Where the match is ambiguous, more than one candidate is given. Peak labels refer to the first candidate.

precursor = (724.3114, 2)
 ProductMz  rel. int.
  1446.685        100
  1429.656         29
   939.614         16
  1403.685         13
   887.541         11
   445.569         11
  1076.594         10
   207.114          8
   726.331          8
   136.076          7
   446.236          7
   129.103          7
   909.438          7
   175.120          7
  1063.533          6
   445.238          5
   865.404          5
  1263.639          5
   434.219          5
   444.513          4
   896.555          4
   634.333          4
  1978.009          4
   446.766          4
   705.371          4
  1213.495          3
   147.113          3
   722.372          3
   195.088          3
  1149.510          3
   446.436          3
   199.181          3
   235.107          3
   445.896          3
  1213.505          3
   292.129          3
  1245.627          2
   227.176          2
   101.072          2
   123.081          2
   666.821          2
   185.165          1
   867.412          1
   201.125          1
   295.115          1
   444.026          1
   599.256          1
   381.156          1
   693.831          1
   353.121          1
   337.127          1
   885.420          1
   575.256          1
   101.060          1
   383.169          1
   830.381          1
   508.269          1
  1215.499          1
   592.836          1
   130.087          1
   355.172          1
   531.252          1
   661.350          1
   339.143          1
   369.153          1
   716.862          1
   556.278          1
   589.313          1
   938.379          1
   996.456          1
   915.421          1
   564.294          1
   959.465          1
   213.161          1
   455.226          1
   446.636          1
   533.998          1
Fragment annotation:
y1 +R 175.120
y3 +C[+57.0215]V 434.219
y4 +K[+72.0211] 634.333
y5 +A 705.371
y6 +C[+57.0215] 865.404
y10 1213.505
b2 +AY 235.107
b3 +G 292.129
y10-CH4SO 1149.510
a2 207.114
Imm-Y 136.076
Peptide: AYGGSM[+15.9949]C[+57.0215]AK[+72.0211]C[+57.0215]VR, low

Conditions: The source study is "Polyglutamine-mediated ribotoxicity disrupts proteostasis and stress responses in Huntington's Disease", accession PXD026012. The study's record names Homo sapiens and Mus musculus. Experimental condition: method: HCD, Orbitrap MS/MS peak list (MaxQuant). Cleavage enzyme: trypsin. Note that fragments of known charge are reported as if singly charged.